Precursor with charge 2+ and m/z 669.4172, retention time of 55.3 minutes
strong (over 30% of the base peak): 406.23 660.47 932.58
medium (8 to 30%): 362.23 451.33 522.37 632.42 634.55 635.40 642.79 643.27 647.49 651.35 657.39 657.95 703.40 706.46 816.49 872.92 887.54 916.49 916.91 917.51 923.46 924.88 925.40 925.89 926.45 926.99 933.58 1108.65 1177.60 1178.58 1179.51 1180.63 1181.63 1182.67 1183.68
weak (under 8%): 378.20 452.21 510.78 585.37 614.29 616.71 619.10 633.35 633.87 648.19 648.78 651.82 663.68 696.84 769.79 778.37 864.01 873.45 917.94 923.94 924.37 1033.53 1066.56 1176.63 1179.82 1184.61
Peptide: [+304.2071]-TPEALAK[+304.2071]
How sure: confident
Modifications: a TMTpro tag on the N-terminus and a TMTpro tag on K7 | Mass error: -1.0 ppm | Matched intensity: 41% | Bond coverage: 5 of 6 | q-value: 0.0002 | Organism: Streptomyces formicae
What each peak is: 378.20 -> a1, 406.23 -> b1, 451.33 -> y1, 452.21 -> y1+i, 522.37 -> y2, 614.29 -> b3-18, 632.42 -> b3, 633.35 -> b3+i, 635.40 -> y3, 660.47 -> parent-18^2, 703.40 -> b4, 706.46 -> y4, 816.49 -> b5, 887.54 -> b6, 932.58 -> y6, 933.58 -> y6+i

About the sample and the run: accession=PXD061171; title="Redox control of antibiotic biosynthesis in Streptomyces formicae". Organism: Streptomyces formicae. Sample conditions: material: whole-cell biomass; medium: SFM agar; time: 5 days growth. Enzyme used for proteolysis: trypsin. Data were collected with CID fragmentation on Orbitrap Eclipse. Fragments were measured at unit resolution, so match them within 0.5 m/z.